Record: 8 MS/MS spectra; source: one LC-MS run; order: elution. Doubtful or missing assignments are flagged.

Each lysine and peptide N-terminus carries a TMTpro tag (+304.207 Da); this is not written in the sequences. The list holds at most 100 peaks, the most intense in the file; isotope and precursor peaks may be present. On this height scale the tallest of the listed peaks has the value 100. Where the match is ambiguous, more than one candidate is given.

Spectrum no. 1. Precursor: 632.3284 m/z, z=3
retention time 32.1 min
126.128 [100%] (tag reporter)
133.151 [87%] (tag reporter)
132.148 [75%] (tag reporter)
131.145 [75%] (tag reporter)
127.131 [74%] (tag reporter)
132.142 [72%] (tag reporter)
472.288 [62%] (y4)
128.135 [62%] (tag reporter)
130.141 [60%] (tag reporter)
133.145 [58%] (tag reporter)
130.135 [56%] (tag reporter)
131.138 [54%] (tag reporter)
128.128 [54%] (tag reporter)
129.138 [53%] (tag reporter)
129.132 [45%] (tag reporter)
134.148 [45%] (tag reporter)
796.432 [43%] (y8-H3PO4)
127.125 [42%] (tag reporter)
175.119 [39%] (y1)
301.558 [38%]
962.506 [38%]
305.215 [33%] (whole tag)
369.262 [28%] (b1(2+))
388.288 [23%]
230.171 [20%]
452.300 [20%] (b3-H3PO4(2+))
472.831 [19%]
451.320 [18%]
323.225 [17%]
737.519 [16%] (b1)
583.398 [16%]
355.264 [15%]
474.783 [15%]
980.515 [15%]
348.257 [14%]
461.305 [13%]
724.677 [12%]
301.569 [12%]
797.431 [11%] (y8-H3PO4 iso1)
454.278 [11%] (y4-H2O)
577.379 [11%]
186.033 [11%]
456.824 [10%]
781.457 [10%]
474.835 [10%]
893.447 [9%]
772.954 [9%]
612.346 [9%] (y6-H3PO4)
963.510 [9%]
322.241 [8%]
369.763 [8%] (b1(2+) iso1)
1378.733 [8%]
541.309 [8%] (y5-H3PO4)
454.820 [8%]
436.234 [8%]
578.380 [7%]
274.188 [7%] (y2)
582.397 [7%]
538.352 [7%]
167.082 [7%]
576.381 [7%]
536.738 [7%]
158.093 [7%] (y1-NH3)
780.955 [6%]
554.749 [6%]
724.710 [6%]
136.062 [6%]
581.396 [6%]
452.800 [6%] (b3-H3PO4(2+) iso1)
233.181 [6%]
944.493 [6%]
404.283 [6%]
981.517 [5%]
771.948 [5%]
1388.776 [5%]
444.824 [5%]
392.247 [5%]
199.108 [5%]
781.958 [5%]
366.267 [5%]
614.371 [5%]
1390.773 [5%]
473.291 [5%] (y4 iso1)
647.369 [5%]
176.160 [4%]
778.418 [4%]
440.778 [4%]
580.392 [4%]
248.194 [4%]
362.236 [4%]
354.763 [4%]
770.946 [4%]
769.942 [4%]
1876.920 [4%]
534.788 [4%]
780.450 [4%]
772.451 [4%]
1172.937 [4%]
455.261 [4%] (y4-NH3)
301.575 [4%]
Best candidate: KPS[Phospho]PSAS[Phospho]PTVR
Match probability: 0.98
Protein match: MICAL-like protein 1 (Micall1, Q8BGT6)
Position in protein: 645-655
Precursor neutral mass: 1893.963 Da
Residues the ladder does not order: P2-S7, P8-T9

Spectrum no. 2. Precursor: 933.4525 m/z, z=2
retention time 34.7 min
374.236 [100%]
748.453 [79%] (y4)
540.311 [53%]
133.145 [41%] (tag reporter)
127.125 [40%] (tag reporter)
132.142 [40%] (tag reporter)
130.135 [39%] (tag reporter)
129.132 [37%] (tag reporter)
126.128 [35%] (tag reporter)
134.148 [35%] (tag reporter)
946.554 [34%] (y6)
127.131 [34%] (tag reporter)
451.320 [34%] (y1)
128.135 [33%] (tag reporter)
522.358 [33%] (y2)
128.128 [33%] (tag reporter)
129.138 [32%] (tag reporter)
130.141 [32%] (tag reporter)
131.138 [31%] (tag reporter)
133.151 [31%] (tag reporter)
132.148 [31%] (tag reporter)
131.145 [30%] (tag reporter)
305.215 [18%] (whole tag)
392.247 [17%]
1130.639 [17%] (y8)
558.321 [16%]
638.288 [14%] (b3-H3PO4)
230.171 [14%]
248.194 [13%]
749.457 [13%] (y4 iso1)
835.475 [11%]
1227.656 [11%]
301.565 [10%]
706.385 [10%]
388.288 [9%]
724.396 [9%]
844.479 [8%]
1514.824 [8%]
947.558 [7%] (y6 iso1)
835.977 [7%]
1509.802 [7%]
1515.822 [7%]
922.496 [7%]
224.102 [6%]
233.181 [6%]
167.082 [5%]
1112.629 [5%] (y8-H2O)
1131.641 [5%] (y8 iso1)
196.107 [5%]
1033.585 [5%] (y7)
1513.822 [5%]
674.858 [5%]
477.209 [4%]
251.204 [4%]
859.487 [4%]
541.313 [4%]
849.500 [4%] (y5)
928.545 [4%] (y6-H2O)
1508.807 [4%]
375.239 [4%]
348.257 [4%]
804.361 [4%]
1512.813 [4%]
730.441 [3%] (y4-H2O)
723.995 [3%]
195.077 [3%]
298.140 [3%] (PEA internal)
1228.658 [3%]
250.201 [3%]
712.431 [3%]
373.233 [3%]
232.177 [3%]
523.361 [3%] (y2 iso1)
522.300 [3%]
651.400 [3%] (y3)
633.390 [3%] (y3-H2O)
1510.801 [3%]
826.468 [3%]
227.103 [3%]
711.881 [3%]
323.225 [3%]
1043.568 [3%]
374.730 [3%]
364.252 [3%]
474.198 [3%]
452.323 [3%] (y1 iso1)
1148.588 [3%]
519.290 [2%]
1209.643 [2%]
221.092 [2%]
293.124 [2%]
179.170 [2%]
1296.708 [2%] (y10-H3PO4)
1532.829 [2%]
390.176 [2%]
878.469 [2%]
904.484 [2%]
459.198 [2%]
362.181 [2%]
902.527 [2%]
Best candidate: S[Phospho]PS[Phospho]PSPTPEAK
Match probability: 0.98
Protein match: SWI/SNF complex subunit SMARCC2 (Smarcc2, Q6PDG5)
Position in protein: 302-312
Precursor neutral mass: 1864.890 Da
Residues the ladder does not order: S1-S3

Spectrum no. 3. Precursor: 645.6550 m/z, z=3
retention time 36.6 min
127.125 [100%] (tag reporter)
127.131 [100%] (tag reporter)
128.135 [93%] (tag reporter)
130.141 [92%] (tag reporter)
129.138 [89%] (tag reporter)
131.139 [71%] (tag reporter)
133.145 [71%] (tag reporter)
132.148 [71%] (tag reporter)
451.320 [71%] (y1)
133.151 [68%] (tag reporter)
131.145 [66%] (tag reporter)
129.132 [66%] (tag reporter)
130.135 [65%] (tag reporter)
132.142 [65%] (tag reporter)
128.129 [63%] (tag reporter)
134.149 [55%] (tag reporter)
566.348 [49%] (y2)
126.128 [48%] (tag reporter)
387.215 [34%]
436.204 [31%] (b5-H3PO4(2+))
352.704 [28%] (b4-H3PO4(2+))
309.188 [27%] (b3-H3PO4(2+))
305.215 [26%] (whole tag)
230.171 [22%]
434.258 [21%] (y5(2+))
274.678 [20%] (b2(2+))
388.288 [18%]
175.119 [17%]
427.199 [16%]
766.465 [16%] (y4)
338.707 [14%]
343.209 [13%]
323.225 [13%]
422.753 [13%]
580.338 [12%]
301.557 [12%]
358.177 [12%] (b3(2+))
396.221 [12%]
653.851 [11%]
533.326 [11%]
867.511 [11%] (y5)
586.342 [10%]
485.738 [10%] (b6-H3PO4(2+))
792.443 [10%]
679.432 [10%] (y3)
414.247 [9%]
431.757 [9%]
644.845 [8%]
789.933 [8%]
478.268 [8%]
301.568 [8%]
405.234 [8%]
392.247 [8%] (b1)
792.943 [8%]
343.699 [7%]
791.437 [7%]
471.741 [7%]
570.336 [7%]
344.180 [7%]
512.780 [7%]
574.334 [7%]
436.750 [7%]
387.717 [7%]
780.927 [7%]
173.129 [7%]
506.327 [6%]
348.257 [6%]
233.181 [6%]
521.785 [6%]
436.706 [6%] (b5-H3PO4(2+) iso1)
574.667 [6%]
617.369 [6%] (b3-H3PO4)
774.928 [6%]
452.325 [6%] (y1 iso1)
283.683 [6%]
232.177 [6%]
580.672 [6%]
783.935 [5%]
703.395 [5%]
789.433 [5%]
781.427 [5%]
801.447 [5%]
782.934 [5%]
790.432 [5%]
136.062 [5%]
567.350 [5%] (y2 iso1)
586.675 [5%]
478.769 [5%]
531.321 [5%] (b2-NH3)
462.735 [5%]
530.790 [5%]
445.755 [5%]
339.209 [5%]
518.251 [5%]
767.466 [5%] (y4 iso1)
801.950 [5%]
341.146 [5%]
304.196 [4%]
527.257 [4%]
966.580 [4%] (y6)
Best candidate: SRS[Phospho]SS[Phospho]VTSIDK
Match probability: 0.90
Competing matches: SRSS[Phospho]S[Phospho]VTSIDK, probability 0.05
The site of the modification is ambiguous.
Protein match: Syntaxin-binding protein 5 (Stxbp5, Q8K400)
Position in protein: 779-789
Precursor neutral mass: 1933.943 Da
Residues the ladder does not order: S4-S5

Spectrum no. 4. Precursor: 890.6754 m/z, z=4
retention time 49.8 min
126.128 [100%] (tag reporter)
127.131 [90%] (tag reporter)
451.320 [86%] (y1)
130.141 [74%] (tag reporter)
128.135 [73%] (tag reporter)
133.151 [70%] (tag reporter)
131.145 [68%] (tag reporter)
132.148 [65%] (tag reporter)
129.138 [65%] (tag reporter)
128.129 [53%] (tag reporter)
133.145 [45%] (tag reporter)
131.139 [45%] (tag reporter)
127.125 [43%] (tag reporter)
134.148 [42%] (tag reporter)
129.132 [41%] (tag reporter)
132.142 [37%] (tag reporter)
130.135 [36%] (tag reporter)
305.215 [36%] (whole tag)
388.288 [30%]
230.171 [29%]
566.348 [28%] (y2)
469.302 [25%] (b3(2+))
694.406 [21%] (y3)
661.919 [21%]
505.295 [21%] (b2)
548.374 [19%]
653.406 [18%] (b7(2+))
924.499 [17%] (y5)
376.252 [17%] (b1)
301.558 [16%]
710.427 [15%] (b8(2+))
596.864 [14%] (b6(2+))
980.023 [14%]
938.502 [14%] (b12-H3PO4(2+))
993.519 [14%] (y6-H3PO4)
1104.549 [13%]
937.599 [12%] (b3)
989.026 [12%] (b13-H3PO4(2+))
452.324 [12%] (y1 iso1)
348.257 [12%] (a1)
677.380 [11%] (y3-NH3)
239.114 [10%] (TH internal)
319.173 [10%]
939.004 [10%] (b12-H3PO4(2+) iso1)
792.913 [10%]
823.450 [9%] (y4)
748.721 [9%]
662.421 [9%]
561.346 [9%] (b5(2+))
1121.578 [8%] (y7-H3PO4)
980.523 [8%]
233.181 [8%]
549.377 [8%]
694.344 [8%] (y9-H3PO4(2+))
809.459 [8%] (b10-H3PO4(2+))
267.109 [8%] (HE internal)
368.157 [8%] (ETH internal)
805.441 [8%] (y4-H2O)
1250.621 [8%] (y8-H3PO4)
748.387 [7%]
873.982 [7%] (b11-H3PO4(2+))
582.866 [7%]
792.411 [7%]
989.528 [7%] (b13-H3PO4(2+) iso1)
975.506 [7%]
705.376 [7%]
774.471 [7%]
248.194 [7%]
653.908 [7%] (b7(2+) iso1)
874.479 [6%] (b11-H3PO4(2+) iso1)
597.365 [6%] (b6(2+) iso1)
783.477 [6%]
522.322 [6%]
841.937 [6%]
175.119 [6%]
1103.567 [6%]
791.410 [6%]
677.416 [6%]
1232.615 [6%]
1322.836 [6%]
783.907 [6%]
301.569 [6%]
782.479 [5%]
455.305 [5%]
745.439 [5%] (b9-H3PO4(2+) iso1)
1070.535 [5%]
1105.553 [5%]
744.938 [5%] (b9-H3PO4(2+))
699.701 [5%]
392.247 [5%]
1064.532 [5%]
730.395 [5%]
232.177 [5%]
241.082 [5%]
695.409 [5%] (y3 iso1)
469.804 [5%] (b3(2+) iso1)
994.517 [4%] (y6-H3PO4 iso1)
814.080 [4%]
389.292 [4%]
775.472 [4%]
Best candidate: AEKPSALNS[Phospho]EEETHEQS[Phospho]TEQDK
Match probability: 0.95
Protein match: SPARC-like protein 1 (Sparcl1, P70663)
Position in protein: 62-83
Precursor neutral mass: 3558.672 Da
Residues the ladder does not order: P4-S5, S9-S17

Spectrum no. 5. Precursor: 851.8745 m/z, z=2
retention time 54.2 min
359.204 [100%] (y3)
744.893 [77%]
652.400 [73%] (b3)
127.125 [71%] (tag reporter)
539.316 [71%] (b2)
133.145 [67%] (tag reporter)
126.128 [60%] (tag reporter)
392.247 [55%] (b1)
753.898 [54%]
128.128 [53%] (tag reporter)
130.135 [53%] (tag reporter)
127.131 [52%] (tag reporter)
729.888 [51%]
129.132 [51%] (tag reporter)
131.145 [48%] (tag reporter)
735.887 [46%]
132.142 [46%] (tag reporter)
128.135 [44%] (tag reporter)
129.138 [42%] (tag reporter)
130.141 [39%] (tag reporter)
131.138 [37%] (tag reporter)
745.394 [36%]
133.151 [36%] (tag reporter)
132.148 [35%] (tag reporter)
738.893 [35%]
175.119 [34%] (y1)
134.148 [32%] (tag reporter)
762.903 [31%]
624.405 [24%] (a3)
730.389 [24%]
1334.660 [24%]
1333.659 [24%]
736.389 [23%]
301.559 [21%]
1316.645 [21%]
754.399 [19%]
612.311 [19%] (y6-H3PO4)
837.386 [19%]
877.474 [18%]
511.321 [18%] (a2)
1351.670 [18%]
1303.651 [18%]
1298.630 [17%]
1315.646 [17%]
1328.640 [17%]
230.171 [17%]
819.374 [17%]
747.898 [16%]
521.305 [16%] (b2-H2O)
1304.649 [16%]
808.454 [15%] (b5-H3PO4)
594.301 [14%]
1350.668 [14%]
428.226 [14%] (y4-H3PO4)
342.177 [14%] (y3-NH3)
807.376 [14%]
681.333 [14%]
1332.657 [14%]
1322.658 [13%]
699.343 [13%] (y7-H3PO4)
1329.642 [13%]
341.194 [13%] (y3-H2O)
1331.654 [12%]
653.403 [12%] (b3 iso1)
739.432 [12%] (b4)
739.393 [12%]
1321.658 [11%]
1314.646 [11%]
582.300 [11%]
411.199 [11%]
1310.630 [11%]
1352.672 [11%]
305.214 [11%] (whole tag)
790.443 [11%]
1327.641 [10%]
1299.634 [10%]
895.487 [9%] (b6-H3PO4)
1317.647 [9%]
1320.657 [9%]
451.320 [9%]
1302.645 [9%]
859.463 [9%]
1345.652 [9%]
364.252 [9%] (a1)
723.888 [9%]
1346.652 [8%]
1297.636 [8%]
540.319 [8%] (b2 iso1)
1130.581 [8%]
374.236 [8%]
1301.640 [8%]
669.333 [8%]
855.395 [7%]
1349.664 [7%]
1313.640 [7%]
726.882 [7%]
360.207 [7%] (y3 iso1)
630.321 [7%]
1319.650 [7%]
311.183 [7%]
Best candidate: SFISS[Phospho]SPSS[Phospho]PSR
Match probability: 0.85
Competing matches: SFISSS[Phospho]PSS[Phospho]PSR, probability 0.05
The site of the modification is ambiguous.
Protein match: Sorbin and SH3 domain-containing protein 2 (Sorbs2, Q3UTJ2)
Position in protein: 374-385
Precursor neutral mass: 1701.734 Da
Residues the ladder does not order: S5-S9, P10-S11

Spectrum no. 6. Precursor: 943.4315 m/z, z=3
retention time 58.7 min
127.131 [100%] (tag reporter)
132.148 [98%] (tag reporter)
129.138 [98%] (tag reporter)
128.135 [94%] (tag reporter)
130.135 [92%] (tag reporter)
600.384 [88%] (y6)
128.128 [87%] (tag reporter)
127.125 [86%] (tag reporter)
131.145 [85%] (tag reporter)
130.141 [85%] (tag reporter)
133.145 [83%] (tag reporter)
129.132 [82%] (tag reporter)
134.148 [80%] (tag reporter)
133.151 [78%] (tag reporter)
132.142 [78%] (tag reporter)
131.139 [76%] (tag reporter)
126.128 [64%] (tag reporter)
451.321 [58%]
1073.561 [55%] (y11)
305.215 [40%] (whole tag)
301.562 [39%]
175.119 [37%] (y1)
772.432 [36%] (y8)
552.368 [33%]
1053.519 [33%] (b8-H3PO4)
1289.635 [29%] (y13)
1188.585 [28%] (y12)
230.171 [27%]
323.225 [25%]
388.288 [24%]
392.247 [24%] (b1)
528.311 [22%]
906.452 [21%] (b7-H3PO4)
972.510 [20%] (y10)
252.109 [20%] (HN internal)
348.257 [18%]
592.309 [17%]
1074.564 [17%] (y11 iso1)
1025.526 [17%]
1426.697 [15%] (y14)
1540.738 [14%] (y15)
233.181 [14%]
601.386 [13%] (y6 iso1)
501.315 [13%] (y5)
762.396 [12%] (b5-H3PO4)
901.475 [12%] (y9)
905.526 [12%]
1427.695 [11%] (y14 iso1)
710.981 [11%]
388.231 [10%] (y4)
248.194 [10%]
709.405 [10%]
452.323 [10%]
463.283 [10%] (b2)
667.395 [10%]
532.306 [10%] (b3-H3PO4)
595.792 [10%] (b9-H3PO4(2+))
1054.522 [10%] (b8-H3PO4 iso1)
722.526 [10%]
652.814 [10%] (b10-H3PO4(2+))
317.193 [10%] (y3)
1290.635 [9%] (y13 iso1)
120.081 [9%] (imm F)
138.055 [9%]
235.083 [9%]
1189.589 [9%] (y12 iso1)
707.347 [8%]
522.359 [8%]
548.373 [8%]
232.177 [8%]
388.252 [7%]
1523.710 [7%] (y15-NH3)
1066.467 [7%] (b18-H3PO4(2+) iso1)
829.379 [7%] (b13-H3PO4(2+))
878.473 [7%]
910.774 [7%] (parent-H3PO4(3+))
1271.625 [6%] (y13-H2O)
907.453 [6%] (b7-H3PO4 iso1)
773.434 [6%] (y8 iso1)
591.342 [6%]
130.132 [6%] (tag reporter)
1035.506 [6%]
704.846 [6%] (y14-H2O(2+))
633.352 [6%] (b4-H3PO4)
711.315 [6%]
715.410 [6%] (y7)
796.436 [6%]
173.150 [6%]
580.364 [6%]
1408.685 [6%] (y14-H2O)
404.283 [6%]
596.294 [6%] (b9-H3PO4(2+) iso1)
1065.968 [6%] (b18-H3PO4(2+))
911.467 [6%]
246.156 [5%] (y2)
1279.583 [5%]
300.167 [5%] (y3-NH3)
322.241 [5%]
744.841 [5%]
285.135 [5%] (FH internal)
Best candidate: SAS[Phospho]TESGFHNHTDTAEGDVLAAAR
Match probability: 0.60
Competing matches: SAST[Phospho]ESGFHNHTDTAEGDVLAAAR, probability 0.20; SASTES[Phospho]GFHNHTDTAEGDVLAAAR, probability 0.15
The site of the modification is ambiguous.
Protein match: Amyloid-beta A4 precursor protein-binding family A member 1 (Apba1, B2RUJ5)
Position in protein: 82-105
Precursor neutral mass: 2827.273 Da

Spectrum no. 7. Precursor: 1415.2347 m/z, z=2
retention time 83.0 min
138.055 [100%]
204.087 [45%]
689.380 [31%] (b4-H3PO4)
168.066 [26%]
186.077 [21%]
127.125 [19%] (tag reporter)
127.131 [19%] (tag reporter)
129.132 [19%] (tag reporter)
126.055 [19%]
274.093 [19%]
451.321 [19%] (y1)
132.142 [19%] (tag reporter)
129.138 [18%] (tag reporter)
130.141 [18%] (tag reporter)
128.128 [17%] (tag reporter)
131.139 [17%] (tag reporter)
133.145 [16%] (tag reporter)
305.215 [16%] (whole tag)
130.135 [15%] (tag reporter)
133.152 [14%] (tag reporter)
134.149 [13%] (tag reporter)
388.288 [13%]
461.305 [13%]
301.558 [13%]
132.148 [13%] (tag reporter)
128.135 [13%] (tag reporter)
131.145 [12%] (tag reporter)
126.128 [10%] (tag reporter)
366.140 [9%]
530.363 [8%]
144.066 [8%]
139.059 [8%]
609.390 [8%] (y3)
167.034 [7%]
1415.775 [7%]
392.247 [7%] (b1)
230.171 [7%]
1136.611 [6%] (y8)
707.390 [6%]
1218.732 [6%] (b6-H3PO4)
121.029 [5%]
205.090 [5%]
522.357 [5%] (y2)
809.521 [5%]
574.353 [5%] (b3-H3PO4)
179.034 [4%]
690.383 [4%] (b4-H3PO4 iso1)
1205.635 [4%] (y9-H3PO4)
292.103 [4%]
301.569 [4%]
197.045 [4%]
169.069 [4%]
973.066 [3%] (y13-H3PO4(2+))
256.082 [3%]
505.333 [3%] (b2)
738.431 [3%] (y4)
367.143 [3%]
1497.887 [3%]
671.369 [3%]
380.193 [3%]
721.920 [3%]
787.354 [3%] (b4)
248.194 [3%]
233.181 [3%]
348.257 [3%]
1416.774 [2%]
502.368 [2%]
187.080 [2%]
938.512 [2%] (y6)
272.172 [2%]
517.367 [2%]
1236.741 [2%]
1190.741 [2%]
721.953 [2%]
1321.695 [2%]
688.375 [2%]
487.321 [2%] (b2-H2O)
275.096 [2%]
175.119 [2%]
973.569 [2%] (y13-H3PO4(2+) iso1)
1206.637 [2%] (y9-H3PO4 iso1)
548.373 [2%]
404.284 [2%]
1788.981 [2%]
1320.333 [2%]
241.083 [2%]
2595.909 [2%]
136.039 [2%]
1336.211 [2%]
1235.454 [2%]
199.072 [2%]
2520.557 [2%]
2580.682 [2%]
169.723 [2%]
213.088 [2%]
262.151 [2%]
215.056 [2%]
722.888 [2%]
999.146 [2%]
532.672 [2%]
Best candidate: SLS[Phospho]DPKPLS[Phospho]PTAEESAK
Match probability: 0.98
Protein match: Protein bassoon (Bsn, O88737)
Position in protein: 2858-2874
Precursor neutral mass: 2828.455 Da
Residues the ladder does not order: S3-D4, P5-S9, P10-T11, A12-E13

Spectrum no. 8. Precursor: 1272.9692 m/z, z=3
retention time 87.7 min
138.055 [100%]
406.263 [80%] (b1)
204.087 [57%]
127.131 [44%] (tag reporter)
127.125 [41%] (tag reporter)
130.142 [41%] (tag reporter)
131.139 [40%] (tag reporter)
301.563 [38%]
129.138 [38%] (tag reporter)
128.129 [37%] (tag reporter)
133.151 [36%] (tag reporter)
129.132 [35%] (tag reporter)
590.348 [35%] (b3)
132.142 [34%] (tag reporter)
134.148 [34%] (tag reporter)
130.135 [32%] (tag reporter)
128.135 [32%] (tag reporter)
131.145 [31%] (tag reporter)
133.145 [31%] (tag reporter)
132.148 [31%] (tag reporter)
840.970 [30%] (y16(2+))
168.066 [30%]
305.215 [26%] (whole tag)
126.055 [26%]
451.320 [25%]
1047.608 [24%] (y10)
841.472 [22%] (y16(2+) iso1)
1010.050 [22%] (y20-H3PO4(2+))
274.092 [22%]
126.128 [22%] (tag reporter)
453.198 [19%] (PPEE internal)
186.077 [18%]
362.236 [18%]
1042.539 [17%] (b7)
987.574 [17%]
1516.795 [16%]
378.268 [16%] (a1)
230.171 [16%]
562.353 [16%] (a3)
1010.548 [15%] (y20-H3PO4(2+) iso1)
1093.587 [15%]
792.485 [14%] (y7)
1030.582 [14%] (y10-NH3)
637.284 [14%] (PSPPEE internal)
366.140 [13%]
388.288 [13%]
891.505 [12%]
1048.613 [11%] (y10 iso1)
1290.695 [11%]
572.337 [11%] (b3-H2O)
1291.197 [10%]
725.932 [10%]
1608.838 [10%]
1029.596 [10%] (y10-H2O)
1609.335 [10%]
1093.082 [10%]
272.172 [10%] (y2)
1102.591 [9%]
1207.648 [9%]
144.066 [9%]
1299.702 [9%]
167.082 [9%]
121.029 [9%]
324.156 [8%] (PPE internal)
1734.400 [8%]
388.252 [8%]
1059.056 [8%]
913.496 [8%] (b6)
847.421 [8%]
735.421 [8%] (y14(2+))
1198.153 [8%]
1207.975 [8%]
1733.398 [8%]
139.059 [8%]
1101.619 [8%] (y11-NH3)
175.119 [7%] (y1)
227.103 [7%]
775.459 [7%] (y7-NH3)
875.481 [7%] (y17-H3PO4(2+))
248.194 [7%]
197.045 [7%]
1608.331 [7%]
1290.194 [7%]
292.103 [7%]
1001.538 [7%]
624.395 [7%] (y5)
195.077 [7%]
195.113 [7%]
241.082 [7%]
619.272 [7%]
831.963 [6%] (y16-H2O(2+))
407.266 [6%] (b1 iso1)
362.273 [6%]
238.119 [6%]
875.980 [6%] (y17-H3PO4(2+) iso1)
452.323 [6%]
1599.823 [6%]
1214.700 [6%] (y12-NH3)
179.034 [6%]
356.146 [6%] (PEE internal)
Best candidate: TPSPPEEPSPLPS[Phospho]PTAS[Phospho]PNHTLAPASPAPVRPR
Match probability: 0.60
Competing matches: TPSPPEEPS[Phospho]PLPSPTAS[Phospho]PNHTLAPASPAPVRPR, probability 0.35
The site of the modification is ambiguous.
Precursor neutral mass: 3815.886 Da

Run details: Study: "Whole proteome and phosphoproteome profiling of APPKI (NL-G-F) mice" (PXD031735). The origin of the sample is Mus musculus. Conditions of this sample: material: brain. Protein cleavage by trypsin. The spectra come from Q Exactive HF, and fragmentation was by HCD.